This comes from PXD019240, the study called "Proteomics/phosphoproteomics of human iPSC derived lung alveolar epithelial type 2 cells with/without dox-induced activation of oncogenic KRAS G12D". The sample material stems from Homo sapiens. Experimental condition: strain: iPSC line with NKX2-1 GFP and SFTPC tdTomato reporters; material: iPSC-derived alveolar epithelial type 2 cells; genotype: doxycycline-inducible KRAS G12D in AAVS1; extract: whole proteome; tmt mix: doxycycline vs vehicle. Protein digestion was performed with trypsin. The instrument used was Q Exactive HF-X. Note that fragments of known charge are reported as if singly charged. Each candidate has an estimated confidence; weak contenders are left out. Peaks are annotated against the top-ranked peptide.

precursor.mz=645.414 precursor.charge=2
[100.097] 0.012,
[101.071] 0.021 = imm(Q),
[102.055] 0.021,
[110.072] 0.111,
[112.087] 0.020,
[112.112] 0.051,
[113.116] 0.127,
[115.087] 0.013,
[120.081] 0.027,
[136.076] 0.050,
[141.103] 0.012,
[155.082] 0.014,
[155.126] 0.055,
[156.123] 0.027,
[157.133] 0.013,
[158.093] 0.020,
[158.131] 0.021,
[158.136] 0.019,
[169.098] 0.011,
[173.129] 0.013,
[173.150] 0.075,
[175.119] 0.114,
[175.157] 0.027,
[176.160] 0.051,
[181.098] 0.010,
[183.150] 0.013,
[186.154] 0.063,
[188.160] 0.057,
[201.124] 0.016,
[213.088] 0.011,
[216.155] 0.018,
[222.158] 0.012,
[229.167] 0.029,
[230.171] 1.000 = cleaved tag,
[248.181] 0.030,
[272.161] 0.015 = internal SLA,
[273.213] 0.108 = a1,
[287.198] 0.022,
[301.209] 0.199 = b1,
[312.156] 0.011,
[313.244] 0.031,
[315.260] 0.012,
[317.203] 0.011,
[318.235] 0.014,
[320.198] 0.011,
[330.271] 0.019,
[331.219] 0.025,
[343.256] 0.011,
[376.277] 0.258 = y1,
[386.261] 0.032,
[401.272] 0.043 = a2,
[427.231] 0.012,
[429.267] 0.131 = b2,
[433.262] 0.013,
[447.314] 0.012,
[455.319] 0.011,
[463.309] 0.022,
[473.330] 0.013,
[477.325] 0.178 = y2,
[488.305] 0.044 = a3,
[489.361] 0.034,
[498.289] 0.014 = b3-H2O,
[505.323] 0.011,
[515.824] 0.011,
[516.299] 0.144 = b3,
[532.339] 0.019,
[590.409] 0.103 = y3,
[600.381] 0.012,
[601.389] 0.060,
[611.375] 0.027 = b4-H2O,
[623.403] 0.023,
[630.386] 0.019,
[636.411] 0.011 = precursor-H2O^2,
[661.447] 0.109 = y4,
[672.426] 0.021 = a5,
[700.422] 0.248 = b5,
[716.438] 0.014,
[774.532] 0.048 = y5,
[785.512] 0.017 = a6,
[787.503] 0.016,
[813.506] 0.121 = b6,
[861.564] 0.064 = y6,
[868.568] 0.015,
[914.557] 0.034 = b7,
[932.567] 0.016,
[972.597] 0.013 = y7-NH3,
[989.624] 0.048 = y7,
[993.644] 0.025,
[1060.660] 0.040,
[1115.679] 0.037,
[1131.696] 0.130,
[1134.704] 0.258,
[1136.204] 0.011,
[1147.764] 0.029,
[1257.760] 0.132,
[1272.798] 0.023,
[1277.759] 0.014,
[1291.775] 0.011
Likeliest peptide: (tmt)-AQSLAITK(tmt)
Match probability: 99%
Modifications: a TMT 6/10/11-plex tag on the N-terminus and a TMT 6/10/11-plex tag on K8
Calculated mass: 1288.8120 Da
Intensity explained: 56%
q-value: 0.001
From protein: Centriole and centriolar satellite protein OFD1 (OFD1, O75665)
Protein's organism: Homo sapiens
Precursor neutral mass: 1288.813 Da